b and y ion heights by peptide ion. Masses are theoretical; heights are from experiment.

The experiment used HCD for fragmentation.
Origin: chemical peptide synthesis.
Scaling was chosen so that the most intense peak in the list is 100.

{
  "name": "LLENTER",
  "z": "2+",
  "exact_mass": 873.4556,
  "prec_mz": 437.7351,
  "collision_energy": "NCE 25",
  "mz": [761.379, 648.295, 519.252, 405.209, 381.193, 356.218, 304.162, 227.175, 175.119],
  "relInt": [32, 100, 21, 4, 6, 2, 2, 28, 4],
  "annotation": ["y6", "y5", "y4", "y3", "y6^2", "b3", "y2", "b2", "y1"]
}

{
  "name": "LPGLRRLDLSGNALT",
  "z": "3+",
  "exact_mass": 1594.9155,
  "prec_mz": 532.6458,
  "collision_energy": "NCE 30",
  "mz": [738.936, 682.394, 646.875, 589.854, 461.285, 233.150, 120.066],
  "relInt": [36, 100, 47, 5, 8, 3, 21],
  "annotation": ["b14^2", "b13^2", "b12^2", "b11^2", "b8^2", "y2", "y1"]
}

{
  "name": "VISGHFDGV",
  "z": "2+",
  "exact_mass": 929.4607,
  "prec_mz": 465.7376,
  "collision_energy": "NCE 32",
  "mz": [831.400, 813.389, 756.367, 718.315, 631.283, 574.262, 494.272, 437.203, 416.203, 290.135, 213.160, 175.108, 118.086],
  "relInt": [27, 10, 3, 100, 11, 32, 3, 6, 1, 2, 26, 7, 7],
  "annotation": ["y8", "b8", "b7", "y7", "y6", "y5", "b5", "y4", "y8^2", "y3", "b2", "y2", "y1"]
}

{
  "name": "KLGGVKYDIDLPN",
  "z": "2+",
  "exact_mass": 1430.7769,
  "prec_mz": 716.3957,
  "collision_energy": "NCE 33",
  "mz": [1202.678, 1089.594, 974.567, 861.483, 601.843, 583.393, 545.301, 487.787, 455.298, 431.245, 343.198, 299.208, 242.186, 230.114, 133.061],
  "relInt": [11, 6, 2, 2, 1, 3, 5, 1, 4, 2, 4, 1, 1, 100, 4],
  "annotation": ["b11", "b10", "b9", "b8", "b11^2", "b6", "b10^2", "b9^2", "b5", "b8^2", "y3", "b3", "b2", "y2", "y1"]
}

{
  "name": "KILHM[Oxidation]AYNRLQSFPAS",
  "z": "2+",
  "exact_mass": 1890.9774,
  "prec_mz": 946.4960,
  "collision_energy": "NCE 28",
  "mz": [1400.663, 1384.752, 1256.693, 1253.627, 1182.590, 1143.609, 1019.527, 987.508, 905.484, 893.975, 882.448, 858.456, 825.906, 809.930, 769.364, 736.396, 692.880, 639.365, 492.329, 421.208, 355.270, 274.140],
  "relInt": [10, 4, 3, 24, 13, 5, 9, 3, 20, 46, 5, 14, 17, 100, 20, 25, 23, 8, 26, 12, 11, 74],
  "annotation": ["y12", "b11", "b10", "y11", "y10", "b9", "y9", "b8", "y8", "b15^2", "y15^2", "b14^2", "y14^2", "b13^2", "y13^2", "b12^2", "b11^2", "b5", "b4", "y4", "b3", "y3"]
}

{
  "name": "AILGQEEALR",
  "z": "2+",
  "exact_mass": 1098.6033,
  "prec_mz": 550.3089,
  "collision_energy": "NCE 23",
  "mz": [925.499, 915.489, 812.415, 802.405, 745.384, 741.378, 617.325, 612.335, 514.790, 488.283, 483.293, 458.248, 401.706, 373.196, 359.240, 355.234, 298.213, 288.203, 185.128, 175.119],
  "relInt": [1, 48, 1, 59, 9, 2, 15, 2, 5, 7, 4, 100, 1, 5, 4, 4, 16, 3, 41, 4],
  "annotation": ["b9", "y8", "b8", "y7", "y6", "b7", "y5", "b6", "y9^2", "y4", "b5", "y8^2", "y7^2", "y6^2", "y3", "b4", "b3", "y2", "b2", "y1"]
}

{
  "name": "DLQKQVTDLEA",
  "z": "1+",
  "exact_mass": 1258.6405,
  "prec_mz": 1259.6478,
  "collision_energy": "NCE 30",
  "mz": [1170.600, 1041.557, 928.473, 903.478, 813.446, 712.399, 613.330, 485.272, 357.177, 229.118],
  "relInt": [22, 34, 42, 27, 21, 69, 100, 37, 54, 25],
  "annotation": ["b10", "b9", "b8", "y8", "b7", "b6", "b5", "b4", "b3", "b2"]
}

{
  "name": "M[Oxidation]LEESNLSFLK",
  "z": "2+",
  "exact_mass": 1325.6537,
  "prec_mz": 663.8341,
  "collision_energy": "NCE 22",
  "mz": [1179.626, 1066.542, 937.499, 833.371, 808.456, 721.424, 607.381, 606.244, 519.212, 494.297, 407.265, 390.169, 261.127, 260.197, 147.113],
  "relInt": [9, 95, 64, 9, 41, 14, 9, 5, 23, 32, 18, 59, 100, 18, 18],
  "annotation": ["y10", "y9", "y8", "b7", "y7", "y6", "y5", "b5", "b4", "y4", "y3", "b3", "b2", "y2", "y1"]
}